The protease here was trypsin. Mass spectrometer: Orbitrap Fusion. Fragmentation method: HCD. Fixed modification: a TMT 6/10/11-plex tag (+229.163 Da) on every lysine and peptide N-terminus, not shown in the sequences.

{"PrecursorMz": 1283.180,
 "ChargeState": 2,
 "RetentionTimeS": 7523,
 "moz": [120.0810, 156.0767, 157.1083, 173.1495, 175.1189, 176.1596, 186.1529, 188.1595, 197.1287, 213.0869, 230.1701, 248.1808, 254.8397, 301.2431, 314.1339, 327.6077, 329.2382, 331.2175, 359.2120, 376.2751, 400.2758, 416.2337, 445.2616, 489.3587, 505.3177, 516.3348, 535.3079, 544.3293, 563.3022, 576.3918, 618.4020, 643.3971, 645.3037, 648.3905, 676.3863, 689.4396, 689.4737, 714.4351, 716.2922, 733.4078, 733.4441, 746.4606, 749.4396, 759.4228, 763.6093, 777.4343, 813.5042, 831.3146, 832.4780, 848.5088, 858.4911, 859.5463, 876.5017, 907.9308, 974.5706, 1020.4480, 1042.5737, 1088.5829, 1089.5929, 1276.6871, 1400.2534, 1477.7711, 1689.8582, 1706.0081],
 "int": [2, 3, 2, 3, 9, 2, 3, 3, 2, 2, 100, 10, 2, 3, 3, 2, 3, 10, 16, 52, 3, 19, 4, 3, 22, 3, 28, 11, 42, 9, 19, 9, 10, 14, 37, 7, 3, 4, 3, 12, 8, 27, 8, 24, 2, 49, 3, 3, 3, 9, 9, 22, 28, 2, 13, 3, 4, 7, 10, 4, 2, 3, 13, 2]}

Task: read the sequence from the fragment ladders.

A neutral mass of 2564.345 Da follows from the precursor at m/z 1283.180 with charge 2+.

y series | from C-terminus | start H2O + H+ (19.018):
y1 376.2751: +357.2573 = K(+229.16)
y2 505.3177: +129.0426 = E
y3 618.4020: +113.0843 = L/I
y4 689.4396: +71.0376 = A
y5 746.4606: +57.0210 = G
y6 859.5463: +113.0857 = L/I
y7 974.5706: +115.0243 = D
y8 1089.5929: +115.0223 = D
y 1477.7711: +388.1782 = an unread stretch
y 1689.8582: +212.0871 = a gap, perhaps D + P
What is left from the last y ion to MH+: 875.49 = an unread stretch

The b-ion series, read from the N-terminus, with a start of 1.007 (one proton):
b1 359.2120: +358.2047 = E with the terminal +229.16
b2 416.2337: +57.0217 = G
b3 563.3022: +147.0685 = F
b4 676.3863: +113.0841 = L/I
b5 777.4343: +101.0480 = T
b6 876.5017: +99.0674 = V
b8 1088.5829: +212.0812 = a gap, perhaps D + P

That gives EGFLTV<212.0812><388.1782>DDLGALEK; these steps do not settle the rest. Each L may be isoleucine.

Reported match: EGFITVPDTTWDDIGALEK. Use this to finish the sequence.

PD weighs 212.080, for the gap of 212.0812.
TTW weighs 388.175, for the gap of 388.1782.
Whole peptide: calculated 2564.342 Da, measured 2564.345.

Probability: 99%
Annotation:
mz,ion
120.0810,F immonium
197.1287,int. VP
213.0869,int. PD
230.1701,whole tag
314.1339,int. PDT
331.2175,a1
359.2120,b1
376.2751,y1
416.2337,b2
505.3177,y2
535.3079,a3
563.3022,b3
618.4020,y3
648.3905,a4
676.3863,b4
689.4396,y4
716.2922,int. PDTTWD
746.4606,y5
749.4396,a5
759.4228,b5-H2O
777.4343,b5
848.5088,a6
858.4911,b6-H2O
859.5463,y6
876.5017,b6
974.5706,y7
1088.5829,b8
1089.5929,y8
1477.7711,y11
1689.8582,y13